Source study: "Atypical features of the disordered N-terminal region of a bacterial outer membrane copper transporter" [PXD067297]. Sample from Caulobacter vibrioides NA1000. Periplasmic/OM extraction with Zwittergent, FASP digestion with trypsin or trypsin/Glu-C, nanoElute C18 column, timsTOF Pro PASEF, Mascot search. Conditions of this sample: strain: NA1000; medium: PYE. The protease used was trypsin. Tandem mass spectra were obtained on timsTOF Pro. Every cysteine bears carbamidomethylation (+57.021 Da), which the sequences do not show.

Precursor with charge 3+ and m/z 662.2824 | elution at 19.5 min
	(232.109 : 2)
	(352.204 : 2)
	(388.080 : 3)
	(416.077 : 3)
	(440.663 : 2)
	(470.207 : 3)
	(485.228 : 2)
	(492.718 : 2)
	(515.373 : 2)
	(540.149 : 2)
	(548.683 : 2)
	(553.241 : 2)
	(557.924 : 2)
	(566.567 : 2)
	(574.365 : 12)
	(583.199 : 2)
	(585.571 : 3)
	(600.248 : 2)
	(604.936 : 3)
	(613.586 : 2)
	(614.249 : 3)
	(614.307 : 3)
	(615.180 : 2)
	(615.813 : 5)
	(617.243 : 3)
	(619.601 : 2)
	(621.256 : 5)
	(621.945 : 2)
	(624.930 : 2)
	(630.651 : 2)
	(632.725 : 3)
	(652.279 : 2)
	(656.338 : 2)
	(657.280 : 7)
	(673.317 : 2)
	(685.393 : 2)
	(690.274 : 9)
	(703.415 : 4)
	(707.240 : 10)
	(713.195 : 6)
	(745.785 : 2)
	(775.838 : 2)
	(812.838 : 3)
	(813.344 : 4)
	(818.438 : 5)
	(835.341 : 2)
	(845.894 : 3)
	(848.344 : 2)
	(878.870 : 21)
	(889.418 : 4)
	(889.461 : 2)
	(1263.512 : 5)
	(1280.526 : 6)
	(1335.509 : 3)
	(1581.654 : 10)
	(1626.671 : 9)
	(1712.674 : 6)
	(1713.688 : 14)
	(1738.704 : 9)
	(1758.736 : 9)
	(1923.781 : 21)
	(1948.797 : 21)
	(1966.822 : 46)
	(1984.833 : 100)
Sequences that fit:
1. EVMGATNPENADEGTIRK plus an iron(III) ion in place of three protons (+52.911 Da), site not determined: 40%
2. other: 60%
Measured neutral mass: 1983.825 Da
Explained peaks:
| m/z | ion |
|---|---|
| 352.20 | y6^2+ |
| 470.21 | b5-H2O |
| 574.37 | y5 |
| 685.39 | y6-H2O |
| 690.27 | y12-NH3^2+ |
| 703.42 | y6 |
| 775.84 | y14-H2O^2+ |
| 813.34 | y15^2+ |
| 818.44 | y7 |
| 878.87 | y16^2+ |
| 889.46 | y8 |
| 1738.70 | y16-H2O |
| 1984.83 | p |